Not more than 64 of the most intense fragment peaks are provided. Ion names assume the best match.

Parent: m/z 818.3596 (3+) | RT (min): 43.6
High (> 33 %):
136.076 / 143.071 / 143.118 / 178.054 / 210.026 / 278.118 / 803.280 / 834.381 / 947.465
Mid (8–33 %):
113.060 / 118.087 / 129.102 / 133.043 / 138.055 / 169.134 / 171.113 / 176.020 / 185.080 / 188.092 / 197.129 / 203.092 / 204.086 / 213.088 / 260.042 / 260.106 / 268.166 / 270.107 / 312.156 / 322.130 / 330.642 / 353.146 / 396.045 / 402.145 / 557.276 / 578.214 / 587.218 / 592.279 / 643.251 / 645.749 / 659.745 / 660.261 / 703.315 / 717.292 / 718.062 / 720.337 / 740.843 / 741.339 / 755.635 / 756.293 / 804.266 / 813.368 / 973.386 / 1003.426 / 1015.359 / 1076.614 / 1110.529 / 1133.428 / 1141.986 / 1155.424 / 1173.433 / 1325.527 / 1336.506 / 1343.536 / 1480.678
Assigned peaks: 118.09 is y1 +V, 278.12 is y2 +C[+57.0215], 592.28 is y5 +KGE, 720.34 is y6 +Q, 834.38 is y7 +N, 947.47 is y8 +L, 1110.53 is y9 +Y, 1480.68 is y13, 740.84 is y13(2+), 1141.99 is y20(2+), 171.11 is b2 +AV, 268.17 is b3 +P, 973.39 is b9, 1343.54 is b13, 260.11 is y2-H2O, 703.32 is y6-NH3, 1325.53 is b13-H2O, 143.12 is a2, 169.13 is int(VP-CO), 197.13 is int(VP), 213.09 is int(PD), 270.11 is int(PDG), 312.16 is int(PVD), 643.25 is int(PVDGC[+57.0215]N), 133.04 is immonium C(cam), 136.08 is immonium Y, 741.34 is y13(2+)+i
Suggested sequence: AVPVDGC[+57.0215]NC[+57.0215]PDGTYLNQKGEC[+57.0215]V
Est. probability: 99%
Monoisotopic mass: 2452.0457 Da
Explained intensity: 54%
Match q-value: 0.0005
Source protein: Mucin-6 (MUC6, Q6W4X9)
Residues: 695-716
Species: Homo sapiens
Observed mass: 2452.057 Da

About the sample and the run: Sample source (organism): Homo sapiens. Experimental condition: genotype: wild type. Sample preparation did not include digestion with a protease. Spectra from Orbitrap Exploris 480.